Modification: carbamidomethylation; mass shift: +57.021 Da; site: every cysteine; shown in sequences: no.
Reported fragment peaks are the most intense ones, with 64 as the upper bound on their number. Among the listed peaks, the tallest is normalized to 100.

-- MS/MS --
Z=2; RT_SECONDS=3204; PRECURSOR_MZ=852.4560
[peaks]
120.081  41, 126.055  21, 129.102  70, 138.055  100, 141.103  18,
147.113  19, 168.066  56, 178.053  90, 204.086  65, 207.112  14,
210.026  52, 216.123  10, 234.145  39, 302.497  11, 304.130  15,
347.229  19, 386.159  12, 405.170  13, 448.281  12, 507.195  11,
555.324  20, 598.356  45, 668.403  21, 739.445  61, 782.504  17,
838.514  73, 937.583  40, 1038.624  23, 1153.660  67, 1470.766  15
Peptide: FSSTQDTVVALHALSK, 99%
PTMs: none; Mass error: +5.0 ppm; Explained intensity: 50%; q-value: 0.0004; From protein: Alpha-2-macroglobulin (A2M, P01023); Taxon: Homo sapiens; Measured neutral mass: 1702.897 Da; Order not fixed by the main ion series: F1-Q5, H12-A13
Peak labels: 120.081: immonium F; 129.102: y(1)-H2O; 147.113: y(1); 207.112: a(2); 234.145: y(2); 304.130: b(3)-H2O; 347.229: y(3); 555.324: y(5); 668.403: y(6); 739.445: y(7); 838.514: y(8); 937.583: y(9); 1038.624: y(10); 1153.660: y(11); 1470.766: b(14)

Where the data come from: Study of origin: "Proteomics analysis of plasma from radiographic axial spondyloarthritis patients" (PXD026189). Material from Homo sapiens was analysed. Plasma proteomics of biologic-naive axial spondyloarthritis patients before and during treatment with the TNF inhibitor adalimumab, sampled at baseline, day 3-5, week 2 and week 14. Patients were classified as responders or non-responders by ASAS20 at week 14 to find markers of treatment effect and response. Plasma depleted of six abundant proteins (Hu6 affinity cartridge), short SDS-PAGE migration, single band excised, trypsin digestion, label-free LC-MS/MS on Q Exactive HF. Experimental condition: material: depleted plasma; time: baseline; treatment: none (pre-treatment); clinical group: axial spondyloarthritis, responder. Digestion of the proteins employed trypsin. Tandem mass spectra were obtained on Q Exactive HF.